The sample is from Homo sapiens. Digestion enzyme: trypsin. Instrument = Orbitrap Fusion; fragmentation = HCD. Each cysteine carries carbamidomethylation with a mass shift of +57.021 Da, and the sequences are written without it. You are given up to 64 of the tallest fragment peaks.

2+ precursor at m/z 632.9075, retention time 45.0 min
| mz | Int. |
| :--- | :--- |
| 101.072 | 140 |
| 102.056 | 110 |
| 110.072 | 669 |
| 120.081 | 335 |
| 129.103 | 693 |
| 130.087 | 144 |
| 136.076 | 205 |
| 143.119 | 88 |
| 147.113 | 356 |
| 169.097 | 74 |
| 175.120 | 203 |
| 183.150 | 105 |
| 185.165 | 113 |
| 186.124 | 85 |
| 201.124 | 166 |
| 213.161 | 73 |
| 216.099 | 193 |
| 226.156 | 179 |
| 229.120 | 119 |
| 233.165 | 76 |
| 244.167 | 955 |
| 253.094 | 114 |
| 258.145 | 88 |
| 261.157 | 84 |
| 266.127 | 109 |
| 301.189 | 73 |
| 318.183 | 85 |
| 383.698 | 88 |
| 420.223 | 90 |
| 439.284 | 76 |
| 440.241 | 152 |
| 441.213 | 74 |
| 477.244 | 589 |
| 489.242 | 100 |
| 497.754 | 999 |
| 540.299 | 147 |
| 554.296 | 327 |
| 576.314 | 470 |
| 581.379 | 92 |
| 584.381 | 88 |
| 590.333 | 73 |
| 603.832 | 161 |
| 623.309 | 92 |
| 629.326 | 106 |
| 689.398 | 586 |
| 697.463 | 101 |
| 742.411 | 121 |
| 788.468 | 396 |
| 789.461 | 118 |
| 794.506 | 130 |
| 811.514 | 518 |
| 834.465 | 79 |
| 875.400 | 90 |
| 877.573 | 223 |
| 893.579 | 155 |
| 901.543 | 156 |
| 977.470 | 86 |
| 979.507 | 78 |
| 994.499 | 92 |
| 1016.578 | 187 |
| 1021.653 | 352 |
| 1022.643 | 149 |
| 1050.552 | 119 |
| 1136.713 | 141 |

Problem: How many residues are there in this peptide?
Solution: Residue count: 12.

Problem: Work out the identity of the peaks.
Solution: 147.113: y1 +K | 244.167: y2 +P | 794.506: y7 | 893.579: y8 +V | 1136.713: y11 +SGV | 584.381: b6 | 697.463: b7 +L | 811.514: b8 +N | 1021.653: b10 +PI | 129.103: y1-H2O | 130.087: y1-NH3 | 226.156: y2-H2O

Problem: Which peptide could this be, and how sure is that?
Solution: KSGVVLLNPIPK - 99%

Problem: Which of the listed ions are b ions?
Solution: b6, b7, b8 and b10.

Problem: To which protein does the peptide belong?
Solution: Tyrosine-protein kinase Fer (FER, P16591), residues 541 to 552.

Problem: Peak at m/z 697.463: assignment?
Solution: The ion b7 accounts for m/z 697.463: the first 7 residues (KSGVVLL), charge 1+.

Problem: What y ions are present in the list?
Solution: y1, y2, y7, y8 and y11.